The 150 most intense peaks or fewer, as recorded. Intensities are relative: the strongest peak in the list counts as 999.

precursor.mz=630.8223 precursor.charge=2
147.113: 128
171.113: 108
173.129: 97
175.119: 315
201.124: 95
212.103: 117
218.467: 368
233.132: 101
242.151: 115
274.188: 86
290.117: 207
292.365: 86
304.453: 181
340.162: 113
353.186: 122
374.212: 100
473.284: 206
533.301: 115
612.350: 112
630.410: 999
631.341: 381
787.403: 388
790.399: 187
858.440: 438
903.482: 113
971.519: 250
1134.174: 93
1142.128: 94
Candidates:
1. AAM(ox)LAAQDVAQR	0.99
Calculated monoisotopic mass: 1259.6292 Da | Matched intensity: 35% | Bond coverage: 6 of 11 | Source protein: Small ribosomal subunit protein uS11 (RPS14, P62263) | Position in protein: 73-84 | Peptide ends: one end was not made by the enzyme | Order not fixed by the main ion series: A1-M3, A6-D8, A10-Q11
What each peak is: 171.113 = internal-VA, 175.119 = y1, 290.117 = b3, 374.212 = y3, 473.284 = y4, 787.403 = y7, 858.440 = y8, 971.519 = y9

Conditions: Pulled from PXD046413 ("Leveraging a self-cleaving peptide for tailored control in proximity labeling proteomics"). Derived from Homo sapiens. Sample conditions: material: cells; extract: streptavidin pull-down of biotinylated proteins. The digest was prepared with trypsin. For these measurements the instrument was Q Exactive HF. These are deconvoluted peaks, so an ion of higher charge, the precursor included, can appear at its 1+ m/z.